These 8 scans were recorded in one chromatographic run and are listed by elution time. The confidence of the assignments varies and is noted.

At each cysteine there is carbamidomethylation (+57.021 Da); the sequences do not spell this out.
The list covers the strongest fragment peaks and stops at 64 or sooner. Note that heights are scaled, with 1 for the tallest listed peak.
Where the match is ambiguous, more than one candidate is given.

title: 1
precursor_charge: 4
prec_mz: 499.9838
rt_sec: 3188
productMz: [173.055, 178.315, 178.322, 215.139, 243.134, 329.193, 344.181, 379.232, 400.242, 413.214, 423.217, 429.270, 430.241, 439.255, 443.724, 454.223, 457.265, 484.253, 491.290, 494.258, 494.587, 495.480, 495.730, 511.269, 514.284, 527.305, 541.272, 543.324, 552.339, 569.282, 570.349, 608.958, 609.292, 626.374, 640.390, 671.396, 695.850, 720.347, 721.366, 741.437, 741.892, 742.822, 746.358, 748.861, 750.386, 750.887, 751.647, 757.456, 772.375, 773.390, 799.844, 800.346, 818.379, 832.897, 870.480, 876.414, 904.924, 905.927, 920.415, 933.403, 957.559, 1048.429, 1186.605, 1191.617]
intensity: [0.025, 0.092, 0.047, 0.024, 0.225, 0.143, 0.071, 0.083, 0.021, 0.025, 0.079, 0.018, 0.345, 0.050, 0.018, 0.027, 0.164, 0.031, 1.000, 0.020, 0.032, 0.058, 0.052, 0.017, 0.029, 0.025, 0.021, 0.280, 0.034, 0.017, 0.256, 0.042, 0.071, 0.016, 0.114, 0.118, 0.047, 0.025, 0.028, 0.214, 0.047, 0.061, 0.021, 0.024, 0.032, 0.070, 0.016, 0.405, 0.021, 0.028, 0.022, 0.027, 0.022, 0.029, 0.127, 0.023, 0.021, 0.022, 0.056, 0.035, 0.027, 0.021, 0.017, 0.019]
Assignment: GDGSHIFSDDLDAHNAAVR [probable, 90%]
Monoisotopic mass: 1995.9035 Da; Precursor mass error: +1.3 ppm; Measured neutral mass: 1995.906 Da
Peak identities: 609.292: y17+++ M+1; 742.822: c14++; 495.480: parent-H2O++++; 920.415: c18++; 495.730: parent-NH3++++; 608.958: y17+++; 933.403: c9; 832.897: z15++; 514.284: z5; 721.366: y7-NH3; 800.346: c15++ M+1; 173.055: b2; 876.414: z16++; 818.379: c8; 799.844: c15++; 772.375: y14++; 1048.429: c10; 400.242: z4; 904.924: z17++; 541.272: y10++
Probable co-eluting peptide: LETILTPGR (2+, m/z 500.30): 243.134: b2; 329.193: y3; 344.181: b3; 430.241: y4; 457.265: b4; 543.324: y5; 570.349: b5; 671.396: b6; 757.456: y7

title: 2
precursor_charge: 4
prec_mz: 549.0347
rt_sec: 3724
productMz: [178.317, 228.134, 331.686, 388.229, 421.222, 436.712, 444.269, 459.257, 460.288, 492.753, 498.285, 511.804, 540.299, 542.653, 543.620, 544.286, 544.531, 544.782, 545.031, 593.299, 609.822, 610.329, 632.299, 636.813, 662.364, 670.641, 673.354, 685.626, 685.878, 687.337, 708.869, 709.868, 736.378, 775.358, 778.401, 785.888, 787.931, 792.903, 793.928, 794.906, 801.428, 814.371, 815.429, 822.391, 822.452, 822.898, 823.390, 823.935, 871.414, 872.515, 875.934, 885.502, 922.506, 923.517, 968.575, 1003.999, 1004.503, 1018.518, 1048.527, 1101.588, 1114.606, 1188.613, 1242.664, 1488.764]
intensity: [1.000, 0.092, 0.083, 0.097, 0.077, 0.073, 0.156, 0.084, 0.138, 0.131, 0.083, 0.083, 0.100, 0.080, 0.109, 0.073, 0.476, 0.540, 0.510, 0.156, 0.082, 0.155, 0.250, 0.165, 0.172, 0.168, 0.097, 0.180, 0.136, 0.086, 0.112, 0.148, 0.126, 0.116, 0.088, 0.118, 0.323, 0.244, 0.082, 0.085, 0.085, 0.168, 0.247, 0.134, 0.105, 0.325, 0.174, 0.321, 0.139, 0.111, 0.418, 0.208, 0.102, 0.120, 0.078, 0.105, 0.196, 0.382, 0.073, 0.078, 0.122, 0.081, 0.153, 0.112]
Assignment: LGDIGHAIQSHAQANGYSVVR [probable, 90%]
Monoisotopic mass: 2192.1087 Da; Precursor mass error: +0.5 ppm; Measured neutral mass: 2192.110 Da
Peak identities: 544.782: parent-NH3++++; 545.031: parent-NH3++++ M+1; 544.531: parent-H2O++++; 875.934: c17++; 1018.518: c20++; 792.903: z15++; 1004.503: z19++ M+1; 662.364: y6-H2O; 636.813: z12++; 444.269: z4; 593.299: b6; 610.329: c6; 460.288: y4; 785.888: b16++; 708.869: c14++; 1003.999: z19++; 922.506: c9; 673.354: c13++; 778.401: z7; 331.686: y6-H2O++; 1048.527: z10

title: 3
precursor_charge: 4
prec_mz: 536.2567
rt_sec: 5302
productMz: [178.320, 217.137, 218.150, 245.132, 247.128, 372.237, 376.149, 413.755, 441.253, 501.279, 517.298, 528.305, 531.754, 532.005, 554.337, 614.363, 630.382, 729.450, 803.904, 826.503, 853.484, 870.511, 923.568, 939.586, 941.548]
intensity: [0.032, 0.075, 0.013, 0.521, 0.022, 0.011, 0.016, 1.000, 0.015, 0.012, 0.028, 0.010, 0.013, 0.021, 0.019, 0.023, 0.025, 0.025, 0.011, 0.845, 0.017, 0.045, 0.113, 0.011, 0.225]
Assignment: EWQALSNDHHLAPFSDFK [possible, 60%]; another sequence or form [possible, 40%]
Measured neutral mass: 2140.998 Da
Peak identities: 532.005: parent-NH3++++; 531.754: parent-H2O++++

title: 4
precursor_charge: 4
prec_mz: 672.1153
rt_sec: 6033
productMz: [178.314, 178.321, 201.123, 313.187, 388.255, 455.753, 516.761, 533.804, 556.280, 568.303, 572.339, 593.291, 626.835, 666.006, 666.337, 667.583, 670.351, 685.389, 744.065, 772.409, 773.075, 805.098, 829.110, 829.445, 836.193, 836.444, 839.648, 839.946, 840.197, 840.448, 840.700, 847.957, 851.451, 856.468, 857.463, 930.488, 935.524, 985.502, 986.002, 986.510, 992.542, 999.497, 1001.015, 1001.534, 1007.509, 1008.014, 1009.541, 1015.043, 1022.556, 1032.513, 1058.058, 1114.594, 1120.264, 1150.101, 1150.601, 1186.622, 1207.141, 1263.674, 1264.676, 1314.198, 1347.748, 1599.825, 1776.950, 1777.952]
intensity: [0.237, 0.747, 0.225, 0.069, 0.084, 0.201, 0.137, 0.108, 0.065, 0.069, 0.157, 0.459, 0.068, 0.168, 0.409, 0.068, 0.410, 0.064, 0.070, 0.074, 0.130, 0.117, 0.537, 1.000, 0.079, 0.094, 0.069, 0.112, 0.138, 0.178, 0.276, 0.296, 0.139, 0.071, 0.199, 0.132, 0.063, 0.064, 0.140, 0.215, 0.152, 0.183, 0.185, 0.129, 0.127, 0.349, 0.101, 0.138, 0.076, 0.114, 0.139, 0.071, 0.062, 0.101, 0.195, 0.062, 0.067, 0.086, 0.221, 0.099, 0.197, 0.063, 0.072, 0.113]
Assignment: TVGISPSYLGLIESGERQPDAAIRR [confident, 99%]
Monoisotopic mass: 2684.4246 Da; Precursor mass error: +2.8 ppm; Measured neutral mass: 2684.432 Da
Peak identities: 829.445: y23+++ M+1; 829.110: y23+++; 670.351: z12++; 847.957: z15++; 201.123: b2; 1264.676: c24++; 455.753: z8++; 1347.748: c13; 1150.601: z21++ M+1; 572.339: c6; 992.542: c10; 1058.058: z19++; 1001.534: c19++; 1777.952: c17 M+1; 533.804: z9++; 1150.101: z21++; 388.255: c4; 1022.556: y18++; 772.409: y21+++; 1776.950: c17; 1114.594: y20++; 626.835: z11++; 685.389: z6; 935.524: c9; 1186.622: c23++

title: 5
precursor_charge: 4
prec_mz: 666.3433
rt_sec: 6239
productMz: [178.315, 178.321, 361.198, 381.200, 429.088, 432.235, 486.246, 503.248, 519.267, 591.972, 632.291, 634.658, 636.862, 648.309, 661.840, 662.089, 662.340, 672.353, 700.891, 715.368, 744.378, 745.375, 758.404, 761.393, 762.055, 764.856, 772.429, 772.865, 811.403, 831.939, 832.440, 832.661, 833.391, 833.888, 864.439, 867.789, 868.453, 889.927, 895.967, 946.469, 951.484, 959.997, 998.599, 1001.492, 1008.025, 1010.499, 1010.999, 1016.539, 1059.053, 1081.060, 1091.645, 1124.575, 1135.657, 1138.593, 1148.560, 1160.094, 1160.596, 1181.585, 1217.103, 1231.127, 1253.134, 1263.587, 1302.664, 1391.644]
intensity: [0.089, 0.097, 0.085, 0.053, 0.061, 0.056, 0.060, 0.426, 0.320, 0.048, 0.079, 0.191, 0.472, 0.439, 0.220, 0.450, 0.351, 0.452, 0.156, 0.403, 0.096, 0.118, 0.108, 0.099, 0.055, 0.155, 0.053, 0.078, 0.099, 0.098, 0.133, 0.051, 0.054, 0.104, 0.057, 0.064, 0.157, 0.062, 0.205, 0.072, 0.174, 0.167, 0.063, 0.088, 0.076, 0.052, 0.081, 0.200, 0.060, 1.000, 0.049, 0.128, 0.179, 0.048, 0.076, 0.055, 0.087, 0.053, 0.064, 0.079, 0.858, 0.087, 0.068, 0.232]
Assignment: LTAQVNQIIHHQDFQQLESAWR [confident, 99%]
Monoisotopic mass: 2661.3412 Da; Precursor mass error: +1.1 ppm; Measured neutral mass: 2661.344 Da
Peak identities: 1081.060: c18++; 1253.134: c21++; 636.862: c11++; 672.353: b17+++; 662.089: parent-NH3++++; 648.309: y5; 503.248: z4; 715.368: b18+++; 662.340: parent-NH3++++ M+1; 519.267: y4; 1391.644: z11; 661.840: parent-H2O++++; 895.967: c15++; 1016.539: c17++; 634.658: b16+++; 1135.657: c10; 951.484: b16++; 959.997: c16++; 700.891: c12++; 764.856: z12++; 832.440: c14++ M+1; 1124.575: c19++; 745.375: z6; 758.404: c13++; 833.888: z13++ M+1; 811.403: z20+++; 761.393: y6; 831.939: c14++; 744.378: b19+++; 1001.492: z8; 1160.596: c20++ M+1; 1263.587: z10; 361.198: y2; 1010.999: z16++ M+1; 632.291: z5; 772.865: y12++; 1148.560: z9; 1008.025: b17++; 946.469: z15++; 998.599: c9; 889.927: z14++; 432.235: y3; 1160.094: c20++; 833.391: z13++; 772.429: c7; 381.200: y6++; 1010.499: z16++; 591.972: b15+++

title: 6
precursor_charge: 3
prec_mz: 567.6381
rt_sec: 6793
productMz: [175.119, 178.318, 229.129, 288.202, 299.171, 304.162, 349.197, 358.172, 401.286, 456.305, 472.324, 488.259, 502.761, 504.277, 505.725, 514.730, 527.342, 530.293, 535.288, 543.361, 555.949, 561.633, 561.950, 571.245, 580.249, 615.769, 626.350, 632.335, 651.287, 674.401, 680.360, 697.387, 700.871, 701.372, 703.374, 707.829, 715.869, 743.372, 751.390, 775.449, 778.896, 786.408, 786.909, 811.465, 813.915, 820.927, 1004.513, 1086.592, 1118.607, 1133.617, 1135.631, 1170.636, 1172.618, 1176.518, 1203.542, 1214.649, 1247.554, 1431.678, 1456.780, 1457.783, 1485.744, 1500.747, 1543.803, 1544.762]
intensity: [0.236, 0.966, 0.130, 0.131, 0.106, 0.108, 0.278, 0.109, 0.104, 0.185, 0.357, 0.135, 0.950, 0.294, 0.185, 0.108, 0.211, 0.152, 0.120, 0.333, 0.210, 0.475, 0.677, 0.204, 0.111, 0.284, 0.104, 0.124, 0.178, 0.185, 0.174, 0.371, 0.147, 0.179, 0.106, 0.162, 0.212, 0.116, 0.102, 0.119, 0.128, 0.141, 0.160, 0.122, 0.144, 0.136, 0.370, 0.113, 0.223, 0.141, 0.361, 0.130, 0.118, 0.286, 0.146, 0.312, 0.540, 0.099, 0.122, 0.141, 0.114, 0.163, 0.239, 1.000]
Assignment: EVLGNLAPGFAQSLER [confident, 99%]
Monoisotopic mass: 1699.8893 Da; Precursor mass error: +1.8 ppm; Measured neutral mass: 1699.892 Da
Peak identities: 502.761: y9++; 561.633: parent-H2O+++; 697.387: b7; 1004.513: y9; 1214.649: c12; 504.277: y4; 1543.803: c15; 175.119: y1; 680.360: y13++; 530.293: c5; 488.259: z4; 1170.636: y11-H2O; 632.335: y5; 811.465: c8; 1172.618: z11; 1086.592: c11; 304.162: y2; 703.374: y6; 299.171: internal NLA; 626.350: b6
Probable co-eluting peptide: EAAPEAAADTTMAALLR (3+, m/z 567.95): 288.202: y2; 401.286: y3; 472.324: y4; 543.361: y5; 674.401: y6; 775.449: y7

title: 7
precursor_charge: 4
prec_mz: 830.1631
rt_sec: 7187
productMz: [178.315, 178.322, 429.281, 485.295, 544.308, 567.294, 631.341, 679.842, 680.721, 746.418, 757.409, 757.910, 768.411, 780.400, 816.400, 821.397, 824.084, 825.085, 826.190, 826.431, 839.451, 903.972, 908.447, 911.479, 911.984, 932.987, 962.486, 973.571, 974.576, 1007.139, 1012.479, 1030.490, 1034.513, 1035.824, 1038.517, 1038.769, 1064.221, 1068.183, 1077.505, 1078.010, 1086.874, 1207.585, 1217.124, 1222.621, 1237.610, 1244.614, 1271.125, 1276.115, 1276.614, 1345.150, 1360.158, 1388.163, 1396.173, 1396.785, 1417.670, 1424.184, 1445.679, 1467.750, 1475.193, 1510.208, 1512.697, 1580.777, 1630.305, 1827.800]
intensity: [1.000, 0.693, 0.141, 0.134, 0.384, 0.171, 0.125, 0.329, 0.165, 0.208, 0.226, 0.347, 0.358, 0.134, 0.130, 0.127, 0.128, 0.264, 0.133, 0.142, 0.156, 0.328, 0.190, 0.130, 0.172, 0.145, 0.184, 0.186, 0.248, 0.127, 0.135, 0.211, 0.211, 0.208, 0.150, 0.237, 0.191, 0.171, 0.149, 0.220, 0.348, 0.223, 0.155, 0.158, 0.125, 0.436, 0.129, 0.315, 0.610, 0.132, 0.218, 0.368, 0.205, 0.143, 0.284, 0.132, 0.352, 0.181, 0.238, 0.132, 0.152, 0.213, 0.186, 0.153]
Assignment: VIAAGDSYNDTSMLGEADRGILFHAPDNVIR [confident, 99%]
Monoisotopic mass: 3316.6146 Da; Precursor mass error: +2.6 ppm; Measured neutral mass: 3316.623 Da
Peak identities: 1276.614: c24++ M+1; 544.308: c6; 1388.163: z25++; 768.411: z7; 1445.679: z26++; 903.972: z16++; 1276.115: c24++; 1417.670: c27++; 1207.585: c23++; 1078.010: c21++ M+1; 1360.158: c26++; 1580.777: c30++; 1030.490: z29+++; 746.418: z13++; 1035.824: y29+++; 1396.173: y25++; 908.447: c9; 911.984: y16++; 1068.183: z30+++; 839.451: z15++; 1827.800: c18; 1512.697: c15; 1077.505: c21++; 429.281: c5; 485.295: z4; 1271.125: y23++; 631.341: c7

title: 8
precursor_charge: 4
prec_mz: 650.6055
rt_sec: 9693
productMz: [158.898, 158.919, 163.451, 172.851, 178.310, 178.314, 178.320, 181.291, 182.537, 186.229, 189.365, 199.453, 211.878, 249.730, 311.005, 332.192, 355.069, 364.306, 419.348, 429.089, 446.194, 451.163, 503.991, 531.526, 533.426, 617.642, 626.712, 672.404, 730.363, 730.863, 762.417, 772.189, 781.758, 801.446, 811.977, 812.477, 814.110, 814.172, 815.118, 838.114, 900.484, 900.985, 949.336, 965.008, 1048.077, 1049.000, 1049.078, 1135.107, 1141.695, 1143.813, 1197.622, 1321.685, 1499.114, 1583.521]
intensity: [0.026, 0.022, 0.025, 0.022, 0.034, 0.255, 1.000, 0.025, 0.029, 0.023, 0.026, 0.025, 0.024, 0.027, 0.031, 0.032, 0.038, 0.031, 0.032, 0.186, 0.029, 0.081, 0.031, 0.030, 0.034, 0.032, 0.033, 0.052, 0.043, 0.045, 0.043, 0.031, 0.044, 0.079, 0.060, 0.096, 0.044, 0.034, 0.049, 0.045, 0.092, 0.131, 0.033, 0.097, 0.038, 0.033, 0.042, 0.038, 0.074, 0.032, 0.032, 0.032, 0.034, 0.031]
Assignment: SGLGQVIEVLKDVPGISFTHFMPK [probable, 90%]
Monoisotopic mass: 2598.3880 Da; Precursor mass error: +1.9 ppm; Measured neutral mass: 2598.393 Da
Peak identities: 900.985: z16++ M+1; 965.008: z17++; 812.477: c16++ M+1; 900.484: z16++; 801.446: c8; 1141.695: c11; 811.977: c16++; 672.404: c7; 730.863: z13++ M+1; 730.363: z13++; 762.417: y20+++; 1135.107: z20++; 1048.077: c20++; 332.192: c4

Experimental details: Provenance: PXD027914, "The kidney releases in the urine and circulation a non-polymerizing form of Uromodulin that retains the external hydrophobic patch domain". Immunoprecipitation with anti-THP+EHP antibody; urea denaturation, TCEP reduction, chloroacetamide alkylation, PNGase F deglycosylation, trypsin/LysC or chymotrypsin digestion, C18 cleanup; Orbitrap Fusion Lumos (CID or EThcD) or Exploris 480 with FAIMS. Experimental condition: organism: Homo sapiens; method: Orbitrap Fusion Lumos, trypsin digest, EThcD. Protein cleavage by trypsin. The fragments were produced by EThcD.